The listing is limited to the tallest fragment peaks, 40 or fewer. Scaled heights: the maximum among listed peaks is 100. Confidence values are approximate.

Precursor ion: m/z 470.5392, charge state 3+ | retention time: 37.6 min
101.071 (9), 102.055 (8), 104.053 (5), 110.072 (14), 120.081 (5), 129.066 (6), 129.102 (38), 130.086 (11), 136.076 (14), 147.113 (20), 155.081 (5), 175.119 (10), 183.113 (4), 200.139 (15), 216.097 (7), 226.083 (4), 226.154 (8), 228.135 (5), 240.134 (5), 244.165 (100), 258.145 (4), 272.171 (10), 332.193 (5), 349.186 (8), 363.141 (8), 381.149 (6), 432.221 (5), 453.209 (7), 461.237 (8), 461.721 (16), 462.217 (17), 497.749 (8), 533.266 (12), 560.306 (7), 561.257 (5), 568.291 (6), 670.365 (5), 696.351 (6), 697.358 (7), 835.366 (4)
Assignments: 175.119 (y1), 101.071 (imm(Q)), 102.055 (imm(E)), 104.053 (imm(M)), 561.257 (y4), 432.221 (y3)
Ranking: {"AEKMEEMEQER": "90%"}
Modifications: none | Formula: C55H92N16O23S2 | Theoretical neutral mass: 1408.5963 Da | Intensity explained: 9% | Backbone bonds with an ion: 3 of 10 | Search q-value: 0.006 | Protein match: Rabphilin-3A (RPH3A, Q9Y2J0) | Protein's organism: Homo sapiens | Order not shown by the fragments: A1-M7, Q9-E10

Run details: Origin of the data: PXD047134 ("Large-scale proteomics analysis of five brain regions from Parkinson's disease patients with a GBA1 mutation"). The material is from Homo sapiens. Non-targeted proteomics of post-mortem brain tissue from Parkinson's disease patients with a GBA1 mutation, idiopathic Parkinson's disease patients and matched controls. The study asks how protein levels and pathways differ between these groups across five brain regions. Conditions of this sample: material: brain tissue; clinical group: control. Protease for the digest: trypsin. The measurements used Q Exactive HF as the mass spectrometer and HCD for fragmentation.